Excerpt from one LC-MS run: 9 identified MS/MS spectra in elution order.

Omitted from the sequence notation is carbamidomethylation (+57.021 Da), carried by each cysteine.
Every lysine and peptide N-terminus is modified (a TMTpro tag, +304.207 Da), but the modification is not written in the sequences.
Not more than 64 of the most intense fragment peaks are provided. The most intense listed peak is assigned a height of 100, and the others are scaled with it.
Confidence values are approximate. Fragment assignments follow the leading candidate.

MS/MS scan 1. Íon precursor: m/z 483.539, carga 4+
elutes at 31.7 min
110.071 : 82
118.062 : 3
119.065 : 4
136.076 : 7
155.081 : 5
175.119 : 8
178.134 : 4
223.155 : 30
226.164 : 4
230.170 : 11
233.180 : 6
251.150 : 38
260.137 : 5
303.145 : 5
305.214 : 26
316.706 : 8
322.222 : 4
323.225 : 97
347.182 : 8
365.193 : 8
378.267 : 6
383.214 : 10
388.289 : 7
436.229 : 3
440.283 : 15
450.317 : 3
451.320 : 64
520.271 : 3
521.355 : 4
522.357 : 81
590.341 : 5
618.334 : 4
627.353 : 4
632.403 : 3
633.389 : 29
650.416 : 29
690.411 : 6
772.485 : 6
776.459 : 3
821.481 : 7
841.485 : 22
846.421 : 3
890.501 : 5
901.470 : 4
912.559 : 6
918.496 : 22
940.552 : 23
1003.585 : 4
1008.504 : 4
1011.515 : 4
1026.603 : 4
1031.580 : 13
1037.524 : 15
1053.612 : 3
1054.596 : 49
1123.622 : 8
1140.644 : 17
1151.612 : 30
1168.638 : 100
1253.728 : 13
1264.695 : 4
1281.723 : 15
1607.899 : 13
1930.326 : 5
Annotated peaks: 451.320: y1 +K; 226.164: y1(2+); 522.357: y2 +A; 650.416: y3 +Q; 841.485: b5; 940.552: b6 +V; 1054.596: b7 +N; 1168.638: b8 +N; 1281.723: b9 +L; 632.403: y3-H2O; 633.389: y3-NH3; 1151.612: b8-NH3; 1264.695: b9-NH3; 912.559: a6; 1026.603: a7; 1140.644: a8; 1253.728: a9; 110.071: imm H; 305.214: cleaved tag
Best hit: HLNATVNNLQAK
Confidence in the match: 99%
Next best: none in contention
Modifications: only the fixed ones; Formula: C72[13C]14H145N21[15N]4O24; Monoisotopic mass: 1930.1245 Da

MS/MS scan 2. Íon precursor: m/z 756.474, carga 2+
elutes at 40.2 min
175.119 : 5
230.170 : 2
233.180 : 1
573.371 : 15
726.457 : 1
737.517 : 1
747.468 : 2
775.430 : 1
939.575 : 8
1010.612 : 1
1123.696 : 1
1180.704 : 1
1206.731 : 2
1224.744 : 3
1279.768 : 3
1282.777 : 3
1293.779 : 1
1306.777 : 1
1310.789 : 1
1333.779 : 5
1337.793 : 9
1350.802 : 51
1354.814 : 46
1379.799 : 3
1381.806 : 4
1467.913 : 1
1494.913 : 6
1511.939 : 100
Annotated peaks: 175.119: y1 +R; 573.371: y5; 775.430: y7 +SD; 737.517: b1 +K; 939.575: b3 +SD; 1010.612: b4 +A; 1123.696: b5 +L; 1224.744: b6 +T; 1206.731: b6-H2O; 747.468: prec-H2O(2+); 1511.939: prec
Best hit: KSDALTLR
Confidence in the match: 90%
Next best: none in contention
Modifications: only the fixed ones; Formula: C54[13C]14H120N14[15N]4O19; Monoisotopic mass: 1510.9328 Da

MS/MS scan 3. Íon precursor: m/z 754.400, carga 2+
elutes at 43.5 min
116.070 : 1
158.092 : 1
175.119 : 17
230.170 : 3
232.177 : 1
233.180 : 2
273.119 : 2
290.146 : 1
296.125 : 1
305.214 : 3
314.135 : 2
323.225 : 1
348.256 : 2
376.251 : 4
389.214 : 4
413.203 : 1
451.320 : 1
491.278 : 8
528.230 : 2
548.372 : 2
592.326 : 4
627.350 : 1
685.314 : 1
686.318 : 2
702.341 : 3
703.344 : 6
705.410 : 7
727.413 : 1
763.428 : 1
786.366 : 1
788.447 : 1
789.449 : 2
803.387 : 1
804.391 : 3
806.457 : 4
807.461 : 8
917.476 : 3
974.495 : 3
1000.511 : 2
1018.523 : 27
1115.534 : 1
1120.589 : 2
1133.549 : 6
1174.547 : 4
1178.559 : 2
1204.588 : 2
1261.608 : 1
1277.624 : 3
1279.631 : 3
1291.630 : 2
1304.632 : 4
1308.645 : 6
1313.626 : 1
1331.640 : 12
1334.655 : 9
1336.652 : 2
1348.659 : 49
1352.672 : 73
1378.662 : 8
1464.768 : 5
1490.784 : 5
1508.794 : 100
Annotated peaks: 175.119: y1 +R; 290.146: y2 +D; 389.214: y3 +V; 702.341: y6 +PSE; 803.387: y7 +T; 376.251: b1 +A; 491.278: b2 +D; 592.326: b3 +T; 705.410: b4 +L; 806.457: b5 +T; 158.092: y1-NH3; 273.119: y2-NH3; 685.314: y6-NH3; 786.366: y7-NH3; 788.447: b5-H2O; 348.256: a1; 305.214: cleaved tag
Best hit: ADTLTPSEVDR
Confidence in the match: 90%
Next best: none in contention
Modifications: only the fixed ones; Formula: C57[13C]7H107N15[15N]2O24; Monoisotopic mass: 1506.7850 Da

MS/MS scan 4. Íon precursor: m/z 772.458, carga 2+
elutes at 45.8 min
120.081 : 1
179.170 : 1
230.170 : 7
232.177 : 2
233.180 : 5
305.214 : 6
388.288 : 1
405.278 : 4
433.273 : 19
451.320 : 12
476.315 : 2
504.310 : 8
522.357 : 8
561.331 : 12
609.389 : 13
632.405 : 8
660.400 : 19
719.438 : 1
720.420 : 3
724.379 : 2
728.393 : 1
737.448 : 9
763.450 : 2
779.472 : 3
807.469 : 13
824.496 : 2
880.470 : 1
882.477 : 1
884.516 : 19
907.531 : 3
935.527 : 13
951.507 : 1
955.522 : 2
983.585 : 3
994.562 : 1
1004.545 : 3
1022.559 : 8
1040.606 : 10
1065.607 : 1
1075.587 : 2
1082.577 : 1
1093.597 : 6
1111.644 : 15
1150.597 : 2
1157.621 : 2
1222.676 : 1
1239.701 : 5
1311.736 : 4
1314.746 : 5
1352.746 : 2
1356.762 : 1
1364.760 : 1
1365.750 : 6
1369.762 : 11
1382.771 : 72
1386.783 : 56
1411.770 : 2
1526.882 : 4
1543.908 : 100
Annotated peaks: 451.320: y1 +K; 522.357: y2 +A; 609.389: y3 +S; 737.448: y4 +Q; 884.516: y5 +F; 983.585: y6 +V; 1040.606: y7 +G; 1111.644: y8 +A; 433.273: b1 +Q; 504.310: b2 +A; 561.331: b3 +G; 660.400: b4 +V; 807.469: b5 +F; 935.527: b6 +Q; 1022.559: b7 +S; 1093.597: b8 +A; 719.438: y4-H2O; 720.420: y4-NH3; 1004.545: b7-H2O; 1075.587: b8-H2O; 405.278: a1; 476.315: a2; 632.405: a4; 779.472: a5; 907.531: a6; 994.562: a7; 1065.607: a8; 763.450: prec-H2O(2+); 1543.908: prec; 120.081: imm F; 305.214: cleaved tag
Best hit: QAGVFQSAK
Confidence in the match: 99%
Next best: none in contention
Modifications: only the fixed ones; Formula: C57[13C]14H116N14[15N]4O19; Monoisotopic mass: 1542.9015 Da

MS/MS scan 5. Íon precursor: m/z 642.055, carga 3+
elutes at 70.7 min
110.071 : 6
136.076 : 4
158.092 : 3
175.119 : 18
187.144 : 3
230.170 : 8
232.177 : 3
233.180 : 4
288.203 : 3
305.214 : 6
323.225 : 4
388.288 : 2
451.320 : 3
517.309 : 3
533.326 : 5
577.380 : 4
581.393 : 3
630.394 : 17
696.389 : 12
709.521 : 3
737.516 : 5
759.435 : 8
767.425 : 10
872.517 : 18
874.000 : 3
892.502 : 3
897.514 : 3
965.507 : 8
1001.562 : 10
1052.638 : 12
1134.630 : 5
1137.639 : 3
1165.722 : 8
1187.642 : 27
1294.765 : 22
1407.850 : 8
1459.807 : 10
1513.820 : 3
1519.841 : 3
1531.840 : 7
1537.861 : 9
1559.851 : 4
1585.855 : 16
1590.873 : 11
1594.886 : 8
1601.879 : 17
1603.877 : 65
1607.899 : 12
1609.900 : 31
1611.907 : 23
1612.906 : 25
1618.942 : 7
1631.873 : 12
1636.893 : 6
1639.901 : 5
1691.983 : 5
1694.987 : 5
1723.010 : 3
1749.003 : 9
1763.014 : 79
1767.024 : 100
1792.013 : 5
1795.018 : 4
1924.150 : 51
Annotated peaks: 175.119: y1 +R; 288.203: y2 +L; 517.309: y4 +QT; 630.394: y5 +L; 759.435: y6 +E; 872.517: y7 +I; 1001.562: y8 +E; 1187.642: y9 +W; 737.516: b1 +K; 1052.638: b3 +WE; 1165.722: b4 +I; 1294.765: b5 +E; 1407.850: b6 +L; 158.092: y1-NH3; 1618.942: b8-H2O; 709.521: a1; 1924.150: prec; 305.214: cleaved tag
Best hit: KWEIELQTLR
Confidence in the match: 99%
Next best: none in contention
Modifications: only the fixed ones; Formula: C76[13C]14H148N18[15N]4O23; Monoisotopic mass: 1923.1439 Da

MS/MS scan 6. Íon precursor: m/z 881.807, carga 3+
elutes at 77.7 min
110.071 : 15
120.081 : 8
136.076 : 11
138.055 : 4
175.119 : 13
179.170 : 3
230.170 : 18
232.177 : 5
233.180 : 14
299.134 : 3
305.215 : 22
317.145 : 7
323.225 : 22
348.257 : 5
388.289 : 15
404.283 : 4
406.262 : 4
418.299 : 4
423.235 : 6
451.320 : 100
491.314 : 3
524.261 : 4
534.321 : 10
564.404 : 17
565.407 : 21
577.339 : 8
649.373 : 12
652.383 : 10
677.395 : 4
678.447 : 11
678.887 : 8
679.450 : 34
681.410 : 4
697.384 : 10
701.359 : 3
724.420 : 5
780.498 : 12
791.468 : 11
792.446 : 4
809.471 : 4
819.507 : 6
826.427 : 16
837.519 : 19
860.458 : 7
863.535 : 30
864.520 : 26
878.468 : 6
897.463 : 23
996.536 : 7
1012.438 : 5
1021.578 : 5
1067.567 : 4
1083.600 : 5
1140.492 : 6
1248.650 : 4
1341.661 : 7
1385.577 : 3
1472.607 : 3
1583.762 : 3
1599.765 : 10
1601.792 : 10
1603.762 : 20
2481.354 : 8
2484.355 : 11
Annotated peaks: 451.320: y1 +K; 681.410: y3 +TE; 809.471: y4 +Q; 491.314: b2 +SV; 677.395: b3 +W; 878.468: b6 +GGS; 792.446: y4-NH3; 860.458: b6-H2O; 305.215: cleaved tag
Best hit: SVWGGSVGSAGLAGMGGVQTEK
Confidence in the match: 90%
Next best: none in contention
Modifications: only the fixed ones; Formula: C102[13C]14H189N27[15N]4O36S; Monoisotopic mass: 2642.3983 Da

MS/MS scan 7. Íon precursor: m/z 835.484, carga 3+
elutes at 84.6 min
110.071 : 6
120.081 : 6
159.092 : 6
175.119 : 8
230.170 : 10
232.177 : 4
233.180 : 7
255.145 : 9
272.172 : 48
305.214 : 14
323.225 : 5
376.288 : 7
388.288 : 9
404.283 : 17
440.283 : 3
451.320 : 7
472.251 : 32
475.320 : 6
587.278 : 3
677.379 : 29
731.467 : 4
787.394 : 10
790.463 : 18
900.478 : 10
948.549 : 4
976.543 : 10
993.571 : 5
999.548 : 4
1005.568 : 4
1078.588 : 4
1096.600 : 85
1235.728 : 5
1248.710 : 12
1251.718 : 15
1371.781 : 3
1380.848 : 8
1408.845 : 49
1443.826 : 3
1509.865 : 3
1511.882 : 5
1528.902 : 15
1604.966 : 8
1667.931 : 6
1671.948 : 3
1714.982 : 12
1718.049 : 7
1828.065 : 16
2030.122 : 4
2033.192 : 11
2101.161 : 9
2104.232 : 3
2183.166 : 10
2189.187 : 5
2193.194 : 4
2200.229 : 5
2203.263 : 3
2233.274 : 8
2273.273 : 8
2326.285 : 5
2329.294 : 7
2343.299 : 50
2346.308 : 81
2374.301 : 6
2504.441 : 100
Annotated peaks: 175.119: y1 +R; 272.172: y2 +P; 472.251: y4 +AE; 587.278: y5 +D; 787.394: y7 +SI; 900.478: y8 +L; 999.548: y9 +V; 1096.600: y10 +P; 1528.902: y11 +K; 1714.982: y12 +W; 1828.065: y13 +I; 2030.122: y15 +SD; 2101.161: y16 +A; 404.283: b1 +V; 475.320: b2 +A; 677.379: b4 +SD; 790.463: b5 +I; 976.543: b6 +W; 1408.845: b7 +K; 1604.966: b9 +PV; 1718.049: b10 +L; 2033.192: b13 +SID; 2104.232: b14 +A; 2233.274: b15 +E; 255.145: y2-NH3; 1078.588: y10-H2O; 1511.882: y11-NH3; 376.288: a1; 948.549: a6; 1380.848: a7; 2504.441: prec; 159.092: imm W; 305.214: cleaved tag
Best hit: VASDIWKPVLSIDAEPR
Confidence in the match: 99%
Next best: none in contention
Modifications: only the fixed ones; Formula: C102[13C]14H188N24[15N]4O32; Monoisotopic mass: 2503.4296 Da

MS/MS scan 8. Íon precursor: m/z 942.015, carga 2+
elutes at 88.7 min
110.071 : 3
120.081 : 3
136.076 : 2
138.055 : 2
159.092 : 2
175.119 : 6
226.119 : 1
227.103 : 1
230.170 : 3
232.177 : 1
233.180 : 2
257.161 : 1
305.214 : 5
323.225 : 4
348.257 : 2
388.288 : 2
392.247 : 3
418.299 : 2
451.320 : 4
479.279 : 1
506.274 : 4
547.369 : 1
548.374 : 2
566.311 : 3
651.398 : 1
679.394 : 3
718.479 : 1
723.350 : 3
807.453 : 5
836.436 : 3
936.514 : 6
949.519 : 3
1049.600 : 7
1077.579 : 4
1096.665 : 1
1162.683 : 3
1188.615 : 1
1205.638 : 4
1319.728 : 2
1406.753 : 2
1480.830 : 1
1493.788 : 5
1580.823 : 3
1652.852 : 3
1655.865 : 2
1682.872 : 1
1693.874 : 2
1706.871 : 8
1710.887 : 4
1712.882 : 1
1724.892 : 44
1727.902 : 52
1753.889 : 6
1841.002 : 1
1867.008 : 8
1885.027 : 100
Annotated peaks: 175.119: y1 +R; 506.274: y4 +TMV; 392.247: b1 +S; 479.279: b2 +S; 566.311: b3 +S; 679.394: b4 +L; 807.453: b5 +Q; 257.161: y2-NH3; 651.398: a4; 305.214: cleaved tag
Best hit: SSSLQQLISETMVR
Confidence in the match: 90%
Next best: none in contention
Modifications: only the fixed ones; Formula: C73[13C]7H140N20[15N]2O27S; Monoisotopic mass: 1882.0155 Da

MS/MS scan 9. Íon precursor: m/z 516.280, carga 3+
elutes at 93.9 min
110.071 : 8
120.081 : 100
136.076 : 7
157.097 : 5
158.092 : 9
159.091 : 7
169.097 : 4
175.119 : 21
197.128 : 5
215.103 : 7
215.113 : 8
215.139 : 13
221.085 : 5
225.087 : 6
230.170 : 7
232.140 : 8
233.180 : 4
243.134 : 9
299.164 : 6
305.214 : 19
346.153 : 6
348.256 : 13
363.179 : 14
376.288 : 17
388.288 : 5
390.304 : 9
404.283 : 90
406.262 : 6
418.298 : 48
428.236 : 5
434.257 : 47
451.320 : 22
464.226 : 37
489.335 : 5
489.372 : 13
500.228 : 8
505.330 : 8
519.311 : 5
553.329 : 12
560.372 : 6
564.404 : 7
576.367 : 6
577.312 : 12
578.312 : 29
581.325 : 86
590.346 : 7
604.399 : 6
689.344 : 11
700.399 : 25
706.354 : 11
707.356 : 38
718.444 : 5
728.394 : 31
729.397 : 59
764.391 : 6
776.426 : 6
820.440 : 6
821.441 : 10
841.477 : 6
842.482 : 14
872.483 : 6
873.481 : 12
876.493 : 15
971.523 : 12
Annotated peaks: 175.119: y1 +R; 232.140: y2 +G; 363.179: y3 +M; 464.226: y4 +T; 577.312: y5 +L; 706.354: y6 +E; 434.257: b1 +E; 581.325: b2 +F; 728.394: b3 +F; 841.477: b4 +L; 158.092: y1-NH3; 215.113: y2-NH3; 346.153: y3-NH3; 406.262: a1; 553.329: a2; 700.399: a3; 197.128: internal LT-H2O; 215.139: internal LT; 243.134: internal LE; 120.081: imm F; 305.214: cleaved tag
Best hit: EFFLELTMGR
Confidence in the match: 99%
Next best: none in contention
Modifications: only the fixed ones; Formula: C65[13C]7H112N14[15N]2O19S; Monoisotopic mass: 1545.8186 Da

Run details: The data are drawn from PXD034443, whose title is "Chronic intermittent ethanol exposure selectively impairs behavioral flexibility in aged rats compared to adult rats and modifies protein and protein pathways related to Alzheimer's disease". The sample derives from Rattus norvegicus. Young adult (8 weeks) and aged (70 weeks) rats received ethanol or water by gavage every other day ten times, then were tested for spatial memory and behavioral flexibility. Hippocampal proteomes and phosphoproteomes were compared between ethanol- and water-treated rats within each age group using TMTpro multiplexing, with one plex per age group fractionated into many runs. Sample details: material: hippocampus; time: aged (70 weeks old at start); tmt mix: ethanol gavage and water gavage rats; fraction: 11. The peptides result from digestion with trypsin. The instrument was Q Exactive HF.